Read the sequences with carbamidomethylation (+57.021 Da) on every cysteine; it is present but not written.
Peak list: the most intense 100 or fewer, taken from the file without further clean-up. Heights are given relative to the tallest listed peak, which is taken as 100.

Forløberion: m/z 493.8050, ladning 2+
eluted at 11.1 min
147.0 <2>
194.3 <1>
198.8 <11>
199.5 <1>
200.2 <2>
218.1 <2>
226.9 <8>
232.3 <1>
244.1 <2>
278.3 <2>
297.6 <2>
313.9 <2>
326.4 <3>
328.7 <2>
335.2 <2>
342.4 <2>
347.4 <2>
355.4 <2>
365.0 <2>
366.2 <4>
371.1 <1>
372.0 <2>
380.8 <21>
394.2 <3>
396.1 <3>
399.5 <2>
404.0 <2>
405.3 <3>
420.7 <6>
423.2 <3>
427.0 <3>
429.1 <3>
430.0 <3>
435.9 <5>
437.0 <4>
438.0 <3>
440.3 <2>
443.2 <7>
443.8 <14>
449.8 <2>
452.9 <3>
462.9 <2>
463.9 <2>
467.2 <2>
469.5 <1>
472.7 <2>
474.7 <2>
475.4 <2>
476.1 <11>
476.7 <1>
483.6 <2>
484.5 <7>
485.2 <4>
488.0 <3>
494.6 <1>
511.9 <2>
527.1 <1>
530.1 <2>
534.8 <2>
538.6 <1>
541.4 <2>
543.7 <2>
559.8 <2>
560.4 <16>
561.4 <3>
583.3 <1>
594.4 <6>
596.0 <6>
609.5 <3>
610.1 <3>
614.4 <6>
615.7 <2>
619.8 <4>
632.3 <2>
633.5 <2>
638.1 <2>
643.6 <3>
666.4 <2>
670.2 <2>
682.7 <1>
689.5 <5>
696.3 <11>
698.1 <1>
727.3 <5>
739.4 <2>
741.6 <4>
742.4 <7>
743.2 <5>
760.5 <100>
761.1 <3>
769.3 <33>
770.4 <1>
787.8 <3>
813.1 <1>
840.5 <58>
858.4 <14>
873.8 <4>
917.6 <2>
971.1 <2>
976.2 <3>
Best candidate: LIAERSVAK
Estimated probability: 99%
PTMs: none
Chemical formula: C43H79N13O13
Theoretical neutral mass: 985.5920 Da
Mass error: +3.5 ppm
Matched intensity: 46%
Backbone bonds with an ion: 5 of 8
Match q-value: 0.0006
Protein: Large ribosomal subunit protein uL18 (rplR, A0A2T5IP88)
Fragment matches: 147.0 y1+, 218.1 y2+, 560.4 y5+, 689.5 y6+, 760.5 y7+, 380.8 y7++, 769.3 b7+, 840.5 b8+, 742.4 y7-H2O+, 561.4 y5+ iso1, 770.4 b7+ iso1

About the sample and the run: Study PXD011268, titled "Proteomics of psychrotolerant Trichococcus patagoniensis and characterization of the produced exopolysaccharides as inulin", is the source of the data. Source organism: Trichococcus patagoniensis. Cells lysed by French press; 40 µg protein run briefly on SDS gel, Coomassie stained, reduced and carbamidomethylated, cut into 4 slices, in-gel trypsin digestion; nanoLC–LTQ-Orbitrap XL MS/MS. The sample: strain: DSM 18806T; material: cells; treatment: growth at 30 °C; extract: French press lysate, in-gel tryptic digest; fraction: gel slice d. The proteins had been digested by trypsin. Ions fragmented via CID. Fragments were measured at unit resolution, so match them within 0.5 m/z.